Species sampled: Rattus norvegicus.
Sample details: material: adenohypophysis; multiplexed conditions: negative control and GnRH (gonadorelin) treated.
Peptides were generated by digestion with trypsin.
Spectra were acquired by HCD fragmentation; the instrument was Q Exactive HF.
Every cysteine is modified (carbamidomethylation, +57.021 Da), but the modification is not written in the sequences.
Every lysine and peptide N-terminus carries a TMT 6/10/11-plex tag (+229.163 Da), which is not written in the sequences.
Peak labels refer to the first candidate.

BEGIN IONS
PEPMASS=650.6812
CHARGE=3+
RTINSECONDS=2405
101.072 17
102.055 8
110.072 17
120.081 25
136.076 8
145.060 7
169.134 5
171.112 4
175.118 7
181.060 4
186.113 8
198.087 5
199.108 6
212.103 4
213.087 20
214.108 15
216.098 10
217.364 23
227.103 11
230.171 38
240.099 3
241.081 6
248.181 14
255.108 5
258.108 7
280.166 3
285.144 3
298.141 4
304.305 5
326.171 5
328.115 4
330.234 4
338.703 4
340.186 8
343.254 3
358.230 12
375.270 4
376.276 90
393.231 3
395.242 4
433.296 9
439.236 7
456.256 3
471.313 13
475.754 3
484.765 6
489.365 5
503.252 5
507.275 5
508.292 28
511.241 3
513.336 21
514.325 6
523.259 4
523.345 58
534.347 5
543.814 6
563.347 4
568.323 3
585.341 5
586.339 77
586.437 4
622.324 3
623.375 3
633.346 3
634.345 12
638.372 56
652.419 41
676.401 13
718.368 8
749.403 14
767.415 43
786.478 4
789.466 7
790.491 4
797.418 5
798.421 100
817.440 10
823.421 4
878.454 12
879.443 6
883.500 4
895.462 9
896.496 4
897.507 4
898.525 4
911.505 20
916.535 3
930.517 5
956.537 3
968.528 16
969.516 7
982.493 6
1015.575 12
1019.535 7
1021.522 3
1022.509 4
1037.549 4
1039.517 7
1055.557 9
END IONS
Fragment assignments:
y1 +K 376.28
y2 +F 523.35
y3 +D 638.37
y4 +E 767.42
y7 +GSQ 1039.52
b1 +Q 358.23
b2 +I 471.31
b3 +D 586.34
b5 +PD 798.42
b6 +L 911.51
b7 +G 968.53
b8 +S 1055.56
y4-H2O 749.40
y5-NH3 878.45
y5-H2O²⁺ 439.24
y7-H2O 1021.52
y7-NH3 1022.51
b3-H2O 568.32
b8-H2O 1037.55
a1 330.23
GS internal 145.06
LG internal 171.11
SQ-H2O internal 198.09
DP internal 213.09
SQ internal 216.10
QE-H2O internal 240.10
QE internal 258.11
IDP internal 326.17
DPD internal 328.12
imm Q 101.07
imm E 102.06
imm F 120.08
intact tag 230.17
Match: QIDPDLGSQEDFK
Certainty: 99%
Other contenders: -
Explained intensity: 59%
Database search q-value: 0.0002
Protein: Amino acid transporter heavy chain SLC3A2 (Slc3a2, Q794F9)
Taxon: Rattus norvegicus
Neutral mass: 1949.022 Da
Residues whose order the peaks leave open: P4-D5